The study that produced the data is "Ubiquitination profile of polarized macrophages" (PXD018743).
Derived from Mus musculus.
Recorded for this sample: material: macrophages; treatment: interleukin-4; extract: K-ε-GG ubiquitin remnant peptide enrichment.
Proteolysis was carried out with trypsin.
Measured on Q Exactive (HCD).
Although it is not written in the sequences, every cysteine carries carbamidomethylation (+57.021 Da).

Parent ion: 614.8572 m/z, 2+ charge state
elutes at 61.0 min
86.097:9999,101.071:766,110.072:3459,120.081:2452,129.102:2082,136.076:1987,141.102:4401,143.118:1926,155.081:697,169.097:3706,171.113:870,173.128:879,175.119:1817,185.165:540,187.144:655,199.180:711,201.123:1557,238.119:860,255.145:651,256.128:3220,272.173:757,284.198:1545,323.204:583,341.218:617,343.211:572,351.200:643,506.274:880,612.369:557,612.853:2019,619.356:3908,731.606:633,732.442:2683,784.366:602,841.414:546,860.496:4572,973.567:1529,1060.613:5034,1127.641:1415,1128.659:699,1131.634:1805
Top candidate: PASLQILYAPR [99%]
Formula: C57H93N15O15 | Theoretical neutral mass: 1227.6976 Da | Matched intensity: 70% | Protein match: Sialoadhesin (Siglec1, Q62230) | Position in protein: 1333-1343 | Species: Mus musculus
Interpreted peaks:
175.119	y1
272.173	y2
343.211	y3
506.274	y4
619.356	y5
732.442	y6
860.496	y7
973.567	y8
1060.613	y9
1131.634	y10
169.097	b2
256.128	b3
255.145	y2-NH3
238.119	b3-H2O
351.200	b4-H2O
141.102	a2
173.128	int(SL-CO)
201.123	int(SL)
86.097	imm L/I
101.071	imm Q
136.076	imm Y